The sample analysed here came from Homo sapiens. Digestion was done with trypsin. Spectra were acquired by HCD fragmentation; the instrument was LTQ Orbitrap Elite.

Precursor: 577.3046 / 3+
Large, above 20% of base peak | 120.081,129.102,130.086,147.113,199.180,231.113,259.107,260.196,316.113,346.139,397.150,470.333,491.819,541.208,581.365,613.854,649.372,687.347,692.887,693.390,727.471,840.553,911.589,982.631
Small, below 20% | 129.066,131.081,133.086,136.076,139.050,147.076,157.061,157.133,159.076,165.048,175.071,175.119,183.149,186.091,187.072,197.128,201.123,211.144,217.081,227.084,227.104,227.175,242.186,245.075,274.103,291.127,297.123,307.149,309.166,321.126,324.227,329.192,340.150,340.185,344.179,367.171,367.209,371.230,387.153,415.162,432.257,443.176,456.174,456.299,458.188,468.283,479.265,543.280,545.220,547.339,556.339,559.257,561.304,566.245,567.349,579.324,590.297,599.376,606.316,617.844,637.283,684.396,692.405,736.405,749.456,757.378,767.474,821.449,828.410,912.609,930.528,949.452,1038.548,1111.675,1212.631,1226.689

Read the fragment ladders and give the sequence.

The precursor sits at m/z 577.3046 with charge 3+, so the neutral mass is 1728.892 Da.

y fragments, read from the C-terminus, starting with one water and one proton (19.018):
y1 147.113: +128.095 = K
y2 260.196: +113.083 = L/I
y4 470.333: +210.137 = a gap that could be L/I + P
y5 599.376: +129.043 = E
y6 727.471: +128.095 = K
y7 840.553: +113.082 = L/I
y8 911.589: +71.036 = A
y9 982.631: +71.042 = A
y10 1111.675: +129.044 = E
y11 1226.689: +115.014 = D
Between the last y ion and the whole peptide (MH+): 503.21 = a stretch that the mass alone does not identify

b ladder from the N-terminus, baseline proton = 1.007:
b2 259.107: +258.100 = perhaps E + E
b3 346.139: +87.032 = S

Given the precursor mass, the b ion at 346.139 and the y ion at 1226.689 break bonds that are 158.08 apart: a gap that could be A + S, or G + T

That gives (258.100 Da)S(158.08 Da)DEAALKE(210.137 Da)LK; these steps do not settle the rest. Any L could be I.

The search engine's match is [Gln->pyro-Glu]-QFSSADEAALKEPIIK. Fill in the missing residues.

[Gln->pyro-Glu]-QF weighs 258.100, for the gap of 258.100.
SA weighs 158.069, for the gap of 158.08.
PI weighs 210.137, for the gap of 210.137.
Peptide mass: 1728.893 Da (calculated).

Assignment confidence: firm, 99%
Interpreted peaks: imm(F) = 120.08, y1-H2O+ = 129.10, y1-NH3+ = 130.09, int(SA-CO) = 131.08, int(SS-CO) = 147.08, y1+ = 147.11, int(SS-H2O) = 157.06, int(SA) = 159.08, int(SS) = 175.07, int(PI-CO) = 183.15, int(AD) = 187.07, int(II-CO) = 199.18, int(PI) = 211.14, int(DE-CO) = 217.08, int(EP) = 227.10, int(II) = 227.18, a2+ = 231.11, y2-H2O+ = 242.19, int(DE) = 245.08, b2+ = 259.11, y2+ = 260.20, int(SAD) = 274.10, int(ADE) = 316.11, int(PII) = 324.23, int(EPI) = 340.19, b3+ = 346.14, int(LKE) = 371.23, int(ADEA) = 387.15, b4-H2O+ = 415.16, y8++ = 456.30, int(LKEP) = 468.28, y4+ = 470.33, y9++ = 491.82, y10-H2O++ = 547.34, y10++ = 556.34, y5-H2O+ = 581.37, y5+ = 599.38, y11++ = 613.85, y12++ = 649.37, y13++ = 692.89, y13++ isotope = 693.39, y6+ = 727.47, y14++ = 736.41, y7+ = 840.55, y8+ = 911.59, y9+ = 982.63, y10+ = 1111.68, y11+ = 1226.69